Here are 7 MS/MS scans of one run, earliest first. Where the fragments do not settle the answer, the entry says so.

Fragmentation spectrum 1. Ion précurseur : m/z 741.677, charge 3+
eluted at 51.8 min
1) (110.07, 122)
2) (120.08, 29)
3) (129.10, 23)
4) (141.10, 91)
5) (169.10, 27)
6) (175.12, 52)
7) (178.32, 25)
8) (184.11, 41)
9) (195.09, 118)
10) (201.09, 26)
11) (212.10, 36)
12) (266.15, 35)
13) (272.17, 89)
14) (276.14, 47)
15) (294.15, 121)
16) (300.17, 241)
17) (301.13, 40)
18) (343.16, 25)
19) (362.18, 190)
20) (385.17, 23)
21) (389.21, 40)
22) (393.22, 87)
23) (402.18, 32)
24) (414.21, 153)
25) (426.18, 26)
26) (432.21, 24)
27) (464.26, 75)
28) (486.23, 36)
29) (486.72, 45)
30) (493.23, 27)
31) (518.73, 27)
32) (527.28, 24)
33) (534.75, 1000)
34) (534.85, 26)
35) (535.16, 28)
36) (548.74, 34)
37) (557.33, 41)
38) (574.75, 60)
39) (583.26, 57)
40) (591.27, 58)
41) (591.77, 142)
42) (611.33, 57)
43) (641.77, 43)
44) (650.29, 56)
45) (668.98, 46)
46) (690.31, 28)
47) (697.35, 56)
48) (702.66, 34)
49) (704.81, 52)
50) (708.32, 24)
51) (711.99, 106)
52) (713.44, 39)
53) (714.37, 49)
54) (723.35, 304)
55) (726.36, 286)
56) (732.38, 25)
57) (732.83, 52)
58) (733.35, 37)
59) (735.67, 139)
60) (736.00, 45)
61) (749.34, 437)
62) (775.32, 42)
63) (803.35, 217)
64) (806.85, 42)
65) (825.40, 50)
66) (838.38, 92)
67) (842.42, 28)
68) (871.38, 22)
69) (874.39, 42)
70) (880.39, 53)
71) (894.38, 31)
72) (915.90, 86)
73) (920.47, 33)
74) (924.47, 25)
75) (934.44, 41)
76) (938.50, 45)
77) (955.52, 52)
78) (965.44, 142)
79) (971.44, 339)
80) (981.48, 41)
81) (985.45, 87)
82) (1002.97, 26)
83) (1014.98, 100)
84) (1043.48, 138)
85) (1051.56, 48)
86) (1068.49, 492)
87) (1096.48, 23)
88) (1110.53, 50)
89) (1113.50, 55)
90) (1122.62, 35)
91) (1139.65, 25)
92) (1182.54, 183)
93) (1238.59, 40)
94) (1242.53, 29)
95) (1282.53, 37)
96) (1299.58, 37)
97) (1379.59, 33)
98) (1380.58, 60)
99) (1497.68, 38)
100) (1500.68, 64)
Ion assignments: 723.35 [y6], 362.18 [y6²⁺], 838.38 [y7 +D], 985.45 [y8 +F], 493.23 [y8²⁺], 1113.50 [y9 +Q], 1242.53 [y10 +E], 1299.58 [y11 +G], 650.29 [y11²⁺], 1497.68 [y13 +PT], 749.34 [y13²⁺], 806.85 [y14²⁺ +D], 880.39 [y15²⁺ +F], 915.90 [y16²⁺ +A], 965.44 [y17²⁺ +V], 1014.98 [y18²⁺ +V], 1043.48 [y19²⁺ +G], 195.09 [b2 +HG], 294.15 [b3 +V], 393.22 [b4 +V], 464.26 [b5 +A], 611.33 [b6 +F], 726.36 [b7 +D], 924.47 [b9 +PT], 981.48 [b10 +G], 1110.53 [b11 +E], 1238.59 [b12 +Q], 1500.68 [b14 +FD], 934.44 [b17²⁺ +PNR], 1002.97 [b18²⁺ +H], 201.09 [y2-H2O], 1096.48 [y9-NH3], 548.74 [y9-NH3²⁺], 1282.53 [y11-NH3], 641.77 [y11-NH3²⁺], 871.38 [y15-H2O²⁺], 276.14 [b3-H2O], 735.67 [precursor-H2O³⁺], 736.00 [precursor-NH3³⁺], 184.11 [PN-CO internal], 212.10 [PN internal], 385.17 [PTGE internal], 110.07 [Imm-H], 120.08 [Imm-F]
ID: HGVVAFDPTGEQFDPNRHEA
Estimated probability: 99%
Monoisotopic mass: 2222.0141 Da
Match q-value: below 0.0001
Peptide ends: one end was not made by the enzyme

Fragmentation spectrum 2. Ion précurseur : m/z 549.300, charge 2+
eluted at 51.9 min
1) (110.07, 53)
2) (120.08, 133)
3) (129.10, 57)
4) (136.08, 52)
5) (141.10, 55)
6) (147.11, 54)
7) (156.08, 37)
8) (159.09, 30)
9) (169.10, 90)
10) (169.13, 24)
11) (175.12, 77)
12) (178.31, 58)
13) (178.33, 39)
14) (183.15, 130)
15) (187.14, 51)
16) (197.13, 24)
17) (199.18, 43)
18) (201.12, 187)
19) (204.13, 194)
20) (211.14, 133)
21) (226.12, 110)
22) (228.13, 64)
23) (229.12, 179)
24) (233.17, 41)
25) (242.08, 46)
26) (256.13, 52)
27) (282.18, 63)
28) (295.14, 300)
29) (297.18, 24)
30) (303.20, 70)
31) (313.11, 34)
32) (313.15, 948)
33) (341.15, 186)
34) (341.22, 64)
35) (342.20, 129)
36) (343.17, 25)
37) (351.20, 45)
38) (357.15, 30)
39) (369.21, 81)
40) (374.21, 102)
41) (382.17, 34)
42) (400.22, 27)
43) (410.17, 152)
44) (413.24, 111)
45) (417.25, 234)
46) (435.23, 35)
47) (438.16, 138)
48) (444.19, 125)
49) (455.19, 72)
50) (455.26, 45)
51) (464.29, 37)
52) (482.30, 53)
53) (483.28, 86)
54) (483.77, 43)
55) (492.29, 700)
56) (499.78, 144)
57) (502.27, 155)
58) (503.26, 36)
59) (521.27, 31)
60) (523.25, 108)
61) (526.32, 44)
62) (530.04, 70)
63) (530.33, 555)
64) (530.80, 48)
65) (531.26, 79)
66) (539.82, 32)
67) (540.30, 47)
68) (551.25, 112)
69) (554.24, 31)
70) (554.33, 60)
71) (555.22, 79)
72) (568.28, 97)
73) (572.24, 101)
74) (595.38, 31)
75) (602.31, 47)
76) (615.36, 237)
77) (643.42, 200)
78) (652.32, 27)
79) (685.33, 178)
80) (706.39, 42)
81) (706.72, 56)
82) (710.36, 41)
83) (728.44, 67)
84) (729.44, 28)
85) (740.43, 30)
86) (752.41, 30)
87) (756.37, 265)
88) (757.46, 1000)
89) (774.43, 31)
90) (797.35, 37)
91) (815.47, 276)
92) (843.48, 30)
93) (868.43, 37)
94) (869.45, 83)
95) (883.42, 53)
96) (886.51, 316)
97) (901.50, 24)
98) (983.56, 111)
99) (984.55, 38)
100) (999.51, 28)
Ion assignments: 147.11 [y1 +K], 204.13 [y2 +G], 303.20 [y3 +V], 417.25 [y4 +N], 530.33 [y5 +I], 643.42 [y6 +I], 757.46 [y7 +N], 242.08 [b3 +SD[Dehydrated]G], 341.15 [b4 +V], 455.19 [b5 +N], 568.28 [b6 +I], 129.10 [y1-H2O], 400.22 [y4-NH3], 740.43 [y7-NH3], 438.16 [b5-NH3], 551.25 [b6-NH3], 313.15 [a4], 540.30 [precursor-H2O²⁺], 341.22 [NII internal]
ID: SD[Dehydrated]GVNIINVGK
Estimated probability: 50%
Next best: S[Dehydrated]DGVNIINVGK, probability 40%
These differ only in where the modification sits.

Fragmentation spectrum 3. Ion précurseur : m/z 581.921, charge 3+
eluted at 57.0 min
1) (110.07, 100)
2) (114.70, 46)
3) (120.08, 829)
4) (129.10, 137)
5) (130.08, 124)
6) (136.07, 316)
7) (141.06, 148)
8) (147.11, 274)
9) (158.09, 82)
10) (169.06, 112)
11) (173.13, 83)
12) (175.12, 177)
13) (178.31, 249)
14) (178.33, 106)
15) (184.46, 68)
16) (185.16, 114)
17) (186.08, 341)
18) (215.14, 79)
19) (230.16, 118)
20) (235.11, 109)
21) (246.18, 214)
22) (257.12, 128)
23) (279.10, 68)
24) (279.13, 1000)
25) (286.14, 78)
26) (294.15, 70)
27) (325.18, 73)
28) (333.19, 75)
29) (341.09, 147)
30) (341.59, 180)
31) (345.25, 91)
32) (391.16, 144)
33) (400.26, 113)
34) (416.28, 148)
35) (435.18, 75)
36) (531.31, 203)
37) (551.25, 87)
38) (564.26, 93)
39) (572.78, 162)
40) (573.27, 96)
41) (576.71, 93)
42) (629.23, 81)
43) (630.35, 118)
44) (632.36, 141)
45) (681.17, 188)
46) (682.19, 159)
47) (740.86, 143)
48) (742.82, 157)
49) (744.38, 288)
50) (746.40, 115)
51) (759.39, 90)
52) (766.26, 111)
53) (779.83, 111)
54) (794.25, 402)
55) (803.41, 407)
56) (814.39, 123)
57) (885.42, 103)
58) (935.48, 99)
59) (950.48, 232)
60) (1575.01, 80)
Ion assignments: 147.11 [y1 +K], 246.18 [y2 +V], 345.25 [y3 +V], 173.13 [y3²⁺], 416.28 [y4 +A], 531.31 [y5 +D], 632.36 [y6 +T], 746.40 [y7 +N], 803.41 [y8 +G], 950.48 [y9 +F], 779.83 [y15²⁺], 186.08 [b2 +AN], 257.12 [b3 +A], 681.17 [b7], 794.25 [b8 +L], 129.10 [y1-H2O], 130.08 [y1-NH3], 169.06 [b2-NH3], 158.09 [a2], 766.26 [a8], 120.08 [Imm-F]
ID: ANAGQADLFGNTDAVVK with an iron(III) ion in place of three protons (+52.911 Da); the site is not settled
Estimated probability: 90%

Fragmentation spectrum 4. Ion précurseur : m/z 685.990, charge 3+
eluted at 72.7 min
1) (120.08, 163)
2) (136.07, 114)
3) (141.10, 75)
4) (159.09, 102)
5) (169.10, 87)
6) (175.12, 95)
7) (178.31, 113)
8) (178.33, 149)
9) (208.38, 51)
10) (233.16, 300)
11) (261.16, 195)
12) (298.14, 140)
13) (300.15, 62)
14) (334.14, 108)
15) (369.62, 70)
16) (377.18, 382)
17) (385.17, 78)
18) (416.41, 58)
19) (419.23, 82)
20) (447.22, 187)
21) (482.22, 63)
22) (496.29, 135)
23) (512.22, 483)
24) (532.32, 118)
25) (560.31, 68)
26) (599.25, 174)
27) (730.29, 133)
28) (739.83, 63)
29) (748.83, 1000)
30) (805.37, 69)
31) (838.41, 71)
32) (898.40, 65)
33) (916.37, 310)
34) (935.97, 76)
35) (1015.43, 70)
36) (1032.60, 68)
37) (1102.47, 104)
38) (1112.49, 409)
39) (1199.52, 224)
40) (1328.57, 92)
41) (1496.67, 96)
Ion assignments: 175.12 [y1 +R], 377.18 [y3 +SD], 599.25 [y5 +S[Dehydrated]H[Oxidation]], 730.29 [y6 +M], 916.37 [y7 +W], 1015.43 [y8 +V], 1112.49 [y9 +P], 1199.52 [y10 +S], 1328.57 [y11 +E], 1496.67 [y13 +PA], 748.83 [y13²⁺], 805.37 [y14²⁺ +L], 898.40 [y16²⁺ +EG], 261.16 [b2 +LF], 447.22 [b4 +EG], 560.31 [b5 +L], 512.22 [y4-H2O], 739.83 [y13-H2O²⁺], 233.16 [a2], 419.23 [a4], 141.10 [PA-CO internal], 169.10 [PA internal], 298.14 [PAE internal], 300.15 [EGL internal], 334.14 [FEG internal], 482.22 [PAESP internal], 120.08 [Imm-F], 159.09 [Imm-W]
ID: LFEGLPAESPVWMS[Dehydrated]H[Oxidation]SDR
Estimated probability: 85%
Monoisotopic mass: 2054.9520 Da

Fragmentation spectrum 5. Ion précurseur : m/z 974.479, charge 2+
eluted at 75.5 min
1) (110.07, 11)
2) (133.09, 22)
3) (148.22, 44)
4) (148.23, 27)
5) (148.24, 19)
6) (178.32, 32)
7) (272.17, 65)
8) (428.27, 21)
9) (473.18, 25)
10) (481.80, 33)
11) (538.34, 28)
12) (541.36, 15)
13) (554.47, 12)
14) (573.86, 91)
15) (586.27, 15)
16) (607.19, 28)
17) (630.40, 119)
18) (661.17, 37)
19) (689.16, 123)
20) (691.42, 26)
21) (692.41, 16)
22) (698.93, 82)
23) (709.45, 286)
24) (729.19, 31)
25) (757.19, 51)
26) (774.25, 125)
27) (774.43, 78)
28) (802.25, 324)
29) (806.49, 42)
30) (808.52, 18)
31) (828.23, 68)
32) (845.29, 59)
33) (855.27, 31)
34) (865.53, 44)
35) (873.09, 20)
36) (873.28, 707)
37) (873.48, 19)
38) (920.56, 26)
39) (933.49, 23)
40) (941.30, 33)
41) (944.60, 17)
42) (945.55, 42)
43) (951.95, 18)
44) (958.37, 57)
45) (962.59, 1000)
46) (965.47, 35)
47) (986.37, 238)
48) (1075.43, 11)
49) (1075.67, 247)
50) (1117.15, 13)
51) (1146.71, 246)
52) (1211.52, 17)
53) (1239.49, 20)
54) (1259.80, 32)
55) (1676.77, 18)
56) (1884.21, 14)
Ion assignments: 272.17 [y2 +PR], 428.27 [y3 +R], 541.36 [y4 +L], 709.45 [y6 +PA], 808.52 [y7 +V], 865.53 [y8 +G], 962.59 [y9 +P], 481.80 [y9²⁺], 1075.67 [y10 +L], 538.34 [y10²⁺], 1146.71 [y11 +A], 573.86 [y11²⁺], 1259.80 [y12 +I], 630.40 [y12²⁺], 698.93 [y13²⁺ +H], 689.16 [b5], 802.25 [b6 +I], 873.28 [b7 +A], 986.37 [b8 +L], 1676.77 [b15], 692.41 [y6-NH3], 945.55 [y9-NH3], 855.27 [b7-H2O], 661.17 [a5], 774.25 [a6], 845.29 [a7], 958.37 [a8], 965.47 [precursor-H2O²⁺], 110.07 [Imm-H]
ID: C[Trioxidation]GDC[Nethylmaleimide]HIALPGVPALRPR
Estimated probability: 85%
Monoisotopic mass: 1946.9455 Da
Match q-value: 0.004

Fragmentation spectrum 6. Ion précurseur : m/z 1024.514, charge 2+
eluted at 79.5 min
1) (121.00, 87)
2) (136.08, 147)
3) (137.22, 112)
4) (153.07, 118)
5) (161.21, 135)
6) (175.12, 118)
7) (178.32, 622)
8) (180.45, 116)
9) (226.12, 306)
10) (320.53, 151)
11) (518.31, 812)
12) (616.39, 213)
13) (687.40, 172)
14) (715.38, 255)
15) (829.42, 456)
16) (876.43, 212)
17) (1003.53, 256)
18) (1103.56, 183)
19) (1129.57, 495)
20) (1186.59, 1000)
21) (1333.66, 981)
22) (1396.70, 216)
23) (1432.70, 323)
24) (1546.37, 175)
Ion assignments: 175.12 [y1 +R], 518.31 [y4 +PFV], 876.43 [y8], 1129.57 [y11 +PGV], 1186.59 [y12 +G], 1333.66 [y13 +F], 1432.70 [y14 +V], 829.42 [y16²⁺ +PQ], 715.38 [b6], 226.12 [PQ internal], 136.08 [Imm-Y]
ID: YLNPQVFGPGVGADDPFVR
Estimated probability: 90%
Monoisotopic mass: 2047.0163 Da
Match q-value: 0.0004
Peptide ends: one end was not made by the enzyme

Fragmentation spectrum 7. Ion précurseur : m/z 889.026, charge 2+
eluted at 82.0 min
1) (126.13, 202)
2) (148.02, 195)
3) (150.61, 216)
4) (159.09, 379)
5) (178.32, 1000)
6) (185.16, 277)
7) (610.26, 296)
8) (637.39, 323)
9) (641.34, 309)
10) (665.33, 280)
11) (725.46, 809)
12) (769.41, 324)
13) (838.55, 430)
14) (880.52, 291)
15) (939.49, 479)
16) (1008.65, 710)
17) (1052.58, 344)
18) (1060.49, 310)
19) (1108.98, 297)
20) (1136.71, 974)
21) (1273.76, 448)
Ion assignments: 725.46 [y6], 838.55 [y7 +L], 1008.65 [y9 +AV], 1136.71 [y10 +Q], 1273.76 [y11 +H], 637.39 [y11²⁺], 641.34 [b6], 769.41 [b7 +Q], 939.49 [b9 +AV], 1052.58 [b10 +L], 880.52 [precursor-NH3²⁺]
ID: IGLGYHQAVLPQVILR
Estimated probability: 90%
Monoisotopic mass: 1776.0410 Da
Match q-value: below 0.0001
Peptide ends: one end was not made by the enzyme

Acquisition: The study covers Yarrowia lipolytica and Rhodotorula toruloides. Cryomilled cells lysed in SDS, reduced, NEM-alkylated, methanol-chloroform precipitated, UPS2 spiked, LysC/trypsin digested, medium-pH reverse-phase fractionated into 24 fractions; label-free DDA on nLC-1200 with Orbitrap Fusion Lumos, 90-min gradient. Recorded for this sample: strain: IFO0880; material: cells; method: label-free data-dependent acquisition, Orbitrap Fusion Lumos. Protease for the digest: trypsin. The fragmentation method was HCD.